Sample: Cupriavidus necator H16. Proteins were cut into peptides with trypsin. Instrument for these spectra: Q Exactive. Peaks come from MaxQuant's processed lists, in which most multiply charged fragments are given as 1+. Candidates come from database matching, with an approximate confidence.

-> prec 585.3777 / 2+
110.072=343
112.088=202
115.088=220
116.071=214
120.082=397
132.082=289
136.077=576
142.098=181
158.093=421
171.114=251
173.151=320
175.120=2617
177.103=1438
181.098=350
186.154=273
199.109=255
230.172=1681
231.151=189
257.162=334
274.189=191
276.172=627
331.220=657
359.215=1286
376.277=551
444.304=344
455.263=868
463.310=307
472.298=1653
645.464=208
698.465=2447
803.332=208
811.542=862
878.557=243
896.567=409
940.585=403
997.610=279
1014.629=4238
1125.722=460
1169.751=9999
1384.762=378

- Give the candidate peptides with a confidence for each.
  (tmt)-EIILPTVR (firm)

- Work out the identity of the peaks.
  y(1) 175.120
y(2) 274.189
y(7) 811.542
b(1) 359.215
b(2) 472.298
b(4) 698.465
b(6) 896.567
y(1)-NH3 158.093
y(2)-NH3 257.162
y(4)-NH3 455.263
b(6)-H2O 878.557
a(1) 331.220
a(2) 444.304
precursor 1169.751
imm. R-NH3 112.088
tag ion 230.172

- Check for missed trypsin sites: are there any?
  No missed sites.

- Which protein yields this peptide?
  Phosphoribosylamine--glycine ligase (purD, Q0KD60), residues 248 to 255.